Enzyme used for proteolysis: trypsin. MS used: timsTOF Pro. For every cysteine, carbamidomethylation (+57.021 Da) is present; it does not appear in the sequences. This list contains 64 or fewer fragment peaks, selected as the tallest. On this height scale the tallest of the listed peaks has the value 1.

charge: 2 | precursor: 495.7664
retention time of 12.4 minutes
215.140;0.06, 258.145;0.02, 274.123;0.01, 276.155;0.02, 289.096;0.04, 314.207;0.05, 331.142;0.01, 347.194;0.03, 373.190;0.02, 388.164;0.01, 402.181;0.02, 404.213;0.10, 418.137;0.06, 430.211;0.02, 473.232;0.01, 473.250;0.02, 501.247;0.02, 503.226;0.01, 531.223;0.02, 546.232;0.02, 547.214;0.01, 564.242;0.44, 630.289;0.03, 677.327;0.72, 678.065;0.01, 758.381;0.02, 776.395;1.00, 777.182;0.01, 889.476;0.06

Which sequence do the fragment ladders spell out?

The neutral mass calculated from the precursor m/z 495.7664 and charge 2+ is 989.518 Da.

Series: y; read from: C-terminus; start: water plus a proton (19.018):
y2 276.155: +257.137 = possibly E + K, or R + T
y3 347.194: +71.039 = A
y4 404.213: +57.019 = G
y5 564.242: +160.029 = C(+57.02)
y6 677.327: +113.085 = L/I
y7 776.395: +99.068 = V
y8 889.476: +113.081 = L/I
Final y -> MH+: 101.05 = T

Stepping through the b ions from the N-terminus, beginning from a proton (1.007):
b2 215.140: +214.133 = possibly L/I + T
b3 314.207: +99.067 = V

Together the steps give TLVLCGA[257.137], with each open stretch written as its mass. L is written for L/I.

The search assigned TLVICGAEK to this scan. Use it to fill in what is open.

The gap of 257.137 is EK, calculated 257.138.
Its calculated mass is 989.522 Da, and the precursor gives 989.518.

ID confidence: very strong
Identified fragments: [(215.140, "b2+"), (258.145, "y2-H2O+"), (274.123, "int. IC"), (276.155, "y2+"), (289.096, "int. CGA"), (314.207, "b3+"), (331.142, "int. ICG"), (347.194, "y3+"), (373.190, "int. VIC"), (402.181, "int. ICGA"), (404.213, "y4+"), (418.137, "int. CGAE"), (430.211, "int. VICG"), (546.232, "y5-H2O+"), (547.214, "y5-NH3+"), (564.242, "y5+"), (677.327, "y6+"), (758.381, "y7-H2O+"), (776.395, "y7+"), (889.476, "y8+")]